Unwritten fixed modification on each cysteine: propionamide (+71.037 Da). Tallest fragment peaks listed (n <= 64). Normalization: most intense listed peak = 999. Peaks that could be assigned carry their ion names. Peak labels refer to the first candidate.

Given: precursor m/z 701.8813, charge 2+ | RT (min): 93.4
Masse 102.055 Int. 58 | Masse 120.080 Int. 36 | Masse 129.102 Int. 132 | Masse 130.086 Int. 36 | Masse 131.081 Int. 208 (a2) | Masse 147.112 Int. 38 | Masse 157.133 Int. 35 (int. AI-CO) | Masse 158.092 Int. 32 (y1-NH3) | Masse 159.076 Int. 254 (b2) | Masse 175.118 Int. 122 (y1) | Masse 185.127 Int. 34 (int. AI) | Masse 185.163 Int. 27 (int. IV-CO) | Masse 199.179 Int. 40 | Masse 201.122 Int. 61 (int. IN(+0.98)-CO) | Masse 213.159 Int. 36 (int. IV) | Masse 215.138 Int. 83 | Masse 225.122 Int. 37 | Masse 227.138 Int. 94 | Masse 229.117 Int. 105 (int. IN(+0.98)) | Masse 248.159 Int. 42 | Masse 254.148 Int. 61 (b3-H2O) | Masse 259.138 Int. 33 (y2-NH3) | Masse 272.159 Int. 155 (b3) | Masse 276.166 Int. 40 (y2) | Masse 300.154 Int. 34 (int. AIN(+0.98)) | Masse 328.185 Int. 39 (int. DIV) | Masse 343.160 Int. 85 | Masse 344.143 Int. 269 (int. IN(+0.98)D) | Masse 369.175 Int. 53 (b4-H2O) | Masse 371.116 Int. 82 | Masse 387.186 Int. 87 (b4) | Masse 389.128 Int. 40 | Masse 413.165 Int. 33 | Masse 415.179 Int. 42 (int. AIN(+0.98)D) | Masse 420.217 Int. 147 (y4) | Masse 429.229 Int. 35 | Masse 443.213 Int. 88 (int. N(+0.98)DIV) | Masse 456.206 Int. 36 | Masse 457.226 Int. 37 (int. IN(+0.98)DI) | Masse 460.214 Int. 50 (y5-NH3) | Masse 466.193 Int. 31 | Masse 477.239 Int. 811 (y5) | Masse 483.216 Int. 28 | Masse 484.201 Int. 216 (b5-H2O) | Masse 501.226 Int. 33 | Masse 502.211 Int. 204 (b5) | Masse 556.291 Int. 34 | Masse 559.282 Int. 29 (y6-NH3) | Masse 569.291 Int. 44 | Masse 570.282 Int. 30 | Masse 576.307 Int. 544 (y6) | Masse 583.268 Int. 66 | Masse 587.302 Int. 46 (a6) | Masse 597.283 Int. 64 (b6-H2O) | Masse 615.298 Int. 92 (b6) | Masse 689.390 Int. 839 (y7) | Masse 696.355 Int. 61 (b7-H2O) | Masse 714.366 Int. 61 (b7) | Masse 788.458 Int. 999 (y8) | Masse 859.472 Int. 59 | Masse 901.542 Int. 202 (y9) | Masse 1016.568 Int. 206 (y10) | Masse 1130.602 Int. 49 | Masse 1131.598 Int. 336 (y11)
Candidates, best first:
  SAIN(+0.98)DIVLVGGSTR, probability 99%
PTMs: deamidation on N4; Molecular formula: C59H103N17O22; Monoisotopic mass: 1401.7464 Da; Mass error: +1.2 ppm; Bond coverage: 11 of 13; Source protein: Heat shock 70 kDa protein cognate 4 (A0A8R2A6W2); Residues: 330-343

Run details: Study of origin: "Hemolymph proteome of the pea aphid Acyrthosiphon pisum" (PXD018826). Species: Acyrthosiphon pisum. Recorded for this sample: strain: LL01; material: hemolymph; extract: hemolymph supernatant, 2D gel spot, trypsin digest; fraction: 2D gel spot 7. Protease: trypsin. Source instrument: Q Exactive.